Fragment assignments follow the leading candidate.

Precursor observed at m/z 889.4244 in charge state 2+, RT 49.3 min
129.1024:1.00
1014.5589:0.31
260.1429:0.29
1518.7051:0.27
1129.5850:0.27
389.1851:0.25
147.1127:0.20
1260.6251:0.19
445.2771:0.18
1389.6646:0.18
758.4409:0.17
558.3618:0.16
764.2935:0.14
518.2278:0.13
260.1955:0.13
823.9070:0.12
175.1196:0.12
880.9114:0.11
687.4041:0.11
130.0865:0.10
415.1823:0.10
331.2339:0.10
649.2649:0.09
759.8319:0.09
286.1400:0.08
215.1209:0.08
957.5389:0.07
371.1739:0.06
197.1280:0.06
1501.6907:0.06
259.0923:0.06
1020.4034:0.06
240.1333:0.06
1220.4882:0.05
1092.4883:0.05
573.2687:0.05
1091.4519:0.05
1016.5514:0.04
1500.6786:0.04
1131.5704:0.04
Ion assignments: y1-H2O (129.1024), y10 (1014.5589), b2 (260.1429), y14 (1518.7051), y11 (1129.5850), b3 (389.1851), y1 (147.1127), y12 (1260.6251), y4 (445.2771), y13 (1389.6646), y7 (758.4409), y5 (558.3618), b6 (764.2935), b4 (518.2278), y2 (260.1955), y15^2+ (823.9070), precursor-NH3^2+ (880.9114), y6 (687.4041), y1-NH3 (130.0865), y3 (331.2339), b5 (649.2649), b14^2+ (759.8319), y9 (957.5389), b3-H2O (371.1739), y14-NH3 (1501.6907), EE internal (259.0923), b9 (1020.4034), b11 (1220.4882), b10 (1091.4519)
Top candidate: MKEEMDGAQAELNALK - very high, 99%
Modifications: none
Molecular formula: C73H124N20O27S2
Calculated monoisotopic mass: 1776.8386 Da
Precursor error: -2.5 ppm
Matched intensity: 87%
Bond coverage: 14 of 15
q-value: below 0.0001
From protein: Tumor susceptibility gene 101 protein (Tsg101, Q61187)
Order not shown by the fragments: A8-Q9

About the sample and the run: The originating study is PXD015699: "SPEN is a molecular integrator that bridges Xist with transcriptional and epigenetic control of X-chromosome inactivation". The sample comes from Mus musculus. Conditions of this sample: material: nuclear extract; extract: GFP-trap immunoprecipitate. Digestion was done with trypsin. Fragmentation by HCD; spectra measured on Q Exactive HF-X.